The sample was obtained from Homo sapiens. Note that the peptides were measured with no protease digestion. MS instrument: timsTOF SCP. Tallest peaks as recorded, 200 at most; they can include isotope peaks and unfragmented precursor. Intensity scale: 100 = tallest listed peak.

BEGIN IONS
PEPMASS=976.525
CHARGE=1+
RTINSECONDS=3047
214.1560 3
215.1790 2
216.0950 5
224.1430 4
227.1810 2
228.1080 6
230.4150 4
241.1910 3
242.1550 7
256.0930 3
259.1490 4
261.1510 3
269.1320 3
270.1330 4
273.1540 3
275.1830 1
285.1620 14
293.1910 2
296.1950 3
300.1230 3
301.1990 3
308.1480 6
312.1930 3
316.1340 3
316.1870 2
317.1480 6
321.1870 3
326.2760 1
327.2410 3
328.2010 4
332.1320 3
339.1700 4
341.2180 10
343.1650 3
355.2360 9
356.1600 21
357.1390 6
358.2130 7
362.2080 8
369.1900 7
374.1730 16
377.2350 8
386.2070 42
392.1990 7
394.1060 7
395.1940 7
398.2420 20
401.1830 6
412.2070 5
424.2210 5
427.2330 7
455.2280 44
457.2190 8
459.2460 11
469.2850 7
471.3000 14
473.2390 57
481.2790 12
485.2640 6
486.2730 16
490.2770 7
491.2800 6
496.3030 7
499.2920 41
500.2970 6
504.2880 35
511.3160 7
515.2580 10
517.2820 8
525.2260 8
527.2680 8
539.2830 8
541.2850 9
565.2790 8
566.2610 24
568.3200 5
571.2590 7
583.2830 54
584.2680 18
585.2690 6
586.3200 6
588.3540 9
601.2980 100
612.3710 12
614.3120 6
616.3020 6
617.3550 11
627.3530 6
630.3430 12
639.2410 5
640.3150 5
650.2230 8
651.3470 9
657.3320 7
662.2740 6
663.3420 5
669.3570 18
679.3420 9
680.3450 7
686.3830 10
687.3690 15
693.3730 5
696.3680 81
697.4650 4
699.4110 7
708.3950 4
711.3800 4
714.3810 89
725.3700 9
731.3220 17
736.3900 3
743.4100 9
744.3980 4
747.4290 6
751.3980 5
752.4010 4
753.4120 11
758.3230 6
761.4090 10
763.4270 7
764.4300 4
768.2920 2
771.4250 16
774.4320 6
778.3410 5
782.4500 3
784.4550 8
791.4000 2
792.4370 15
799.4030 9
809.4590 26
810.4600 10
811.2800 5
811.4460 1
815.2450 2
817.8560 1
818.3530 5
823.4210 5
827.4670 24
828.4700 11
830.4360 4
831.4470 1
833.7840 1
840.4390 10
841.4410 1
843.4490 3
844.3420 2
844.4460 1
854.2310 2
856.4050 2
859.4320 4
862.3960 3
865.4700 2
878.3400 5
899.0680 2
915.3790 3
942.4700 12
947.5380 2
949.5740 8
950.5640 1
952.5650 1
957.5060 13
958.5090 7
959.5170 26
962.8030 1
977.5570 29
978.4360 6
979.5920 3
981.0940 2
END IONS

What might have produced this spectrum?
SQTGVQILM
Estimated confidence: 99%

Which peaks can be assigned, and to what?
y4+: 504.2880
b3+ +SQT: 317.1480
b4+ +G: 374.1730
b5+ +V: 473.2390
b6+ +Q: 601.2980
b7+ +I: 714.3810
b8+ +L: 827.4670
y3-H2O+: 358.2130
y4-H2O+: 486.2730
y7-H2O+: 743.4100
y7-NH3+: 744.3980
b4-H2O+: 356.1600
b4-NH3+: 357.1390
b5-H2O+: 455.2280
b6-H2O+: 583.2830
b6-NH3+: 584.2680
b7-H2O+: 696.3680
b8-H2O+: 809.4590
a7+: 686.3830
internal QI-CO: 214.1560
internal IL: 227.1810
internal QI: 242.1550
internal GVQ: 285.1620
internal VQI: 341.2180
internal QIL: 355.2360
internal QTGV: 386.2070
internal GVQI: 398.2420
b6-NH3+ M+1: 585.2690
b8-H2O+ M+1: 810.4600
b8+ M+1: 828.4700